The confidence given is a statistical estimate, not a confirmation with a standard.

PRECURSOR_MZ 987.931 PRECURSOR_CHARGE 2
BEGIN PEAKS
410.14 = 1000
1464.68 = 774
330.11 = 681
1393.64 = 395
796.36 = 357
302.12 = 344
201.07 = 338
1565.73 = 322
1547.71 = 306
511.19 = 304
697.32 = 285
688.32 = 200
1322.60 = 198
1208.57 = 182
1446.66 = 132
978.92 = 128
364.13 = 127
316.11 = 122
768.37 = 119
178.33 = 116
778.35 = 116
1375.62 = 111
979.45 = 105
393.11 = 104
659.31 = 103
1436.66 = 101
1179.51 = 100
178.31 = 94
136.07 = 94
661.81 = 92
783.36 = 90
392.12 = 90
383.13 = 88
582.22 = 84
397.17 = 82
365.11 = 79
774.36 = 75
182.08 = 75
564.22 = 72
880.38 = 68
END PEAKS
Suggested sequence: EGEVMLHPSLDNAATC[+125.0477]Y (prob. 99%)
Modified residues: N-ethylmaleimide on C16 | Share of listed intensity explained: 85%
Annotation: 136.07 Y immonium; 182.08 y1+; 302.12 internal TC[+125.0477]-CO; 316.11 b3+; 330.11 internal TC[+125.0477]; 392.12 y2-H2O+; 397.17 b4-H2O+; 410.14 y2+; 511.19 y3+; 564.22 y4-H2O+; 582.22 y4+; 659.31 b6+; 661.81 b12++; 688.32 b13-H2O++; 697.32 b13++; 768.37 a7+; 774.36 b15-H2O++; 778.35 b7-H2O+; 783.36 b15++; 796.36 b7+; 978.92 p-H2O++; 1179.51 y10+; 1208.57 b11+; 1322.60 b12+; 1375.62 b13-H2O+; 1393.64 b13+; 1446.66 b14-H2O+; 1464.68 b14+; 1547.71 b15-H2O+; 1565.73 b15+

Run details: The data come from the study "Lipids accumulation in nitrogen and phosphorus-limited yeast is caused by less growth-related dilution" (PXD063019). The study's record names Yarrowia lipolytica and Rhodotorula toruloides. Sample conditions: strain: IFO0880; material: cells; method: label-free data-dependent acquisition, Orbitrap Fusion Lumos. Digestion: trypsin. Fragmentation technique: HCD.